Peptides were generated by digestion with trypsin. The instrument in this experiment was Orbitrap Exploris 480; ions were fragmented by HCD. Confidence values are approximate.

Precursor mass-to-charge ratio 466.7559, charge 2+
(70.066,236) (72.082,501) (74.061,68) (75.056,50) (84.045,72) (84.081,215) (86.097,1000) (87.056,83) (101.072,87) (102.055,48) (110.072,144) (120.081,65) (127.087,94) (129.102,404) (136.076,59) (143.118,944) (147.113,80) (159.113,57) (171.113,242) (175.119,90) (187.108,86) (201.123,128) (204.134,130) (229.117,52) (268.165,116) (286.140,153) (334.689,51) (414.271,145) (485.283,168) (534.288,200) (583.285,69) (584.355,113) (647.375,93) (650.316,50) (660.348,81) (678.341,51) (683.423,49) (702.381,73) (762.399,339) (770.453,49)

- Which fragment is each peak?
  147.11,y1
534.29,y5
647.38,y6
762.40,y7
171.11,b2
286.14,b3
129.10,y1-H2O
201.12,y2-NH3
143.12,a2
229.12,internal ID
74.06,immonium T
84.05,immonium Q-NH3
84.08,immonium K-NH3
86.10,immonium L/I
101.07,immonium Q

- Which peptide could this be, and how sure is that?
  GIDISTQAK (prob. 99%)

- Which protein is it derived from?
  fructose-bisphosphate aldolase (Pden_1920, A1B3C0), residues 228 to 236.

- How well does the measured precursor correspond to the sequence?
  We calculate m/z 466.7560, so the error is -0.2 ppm.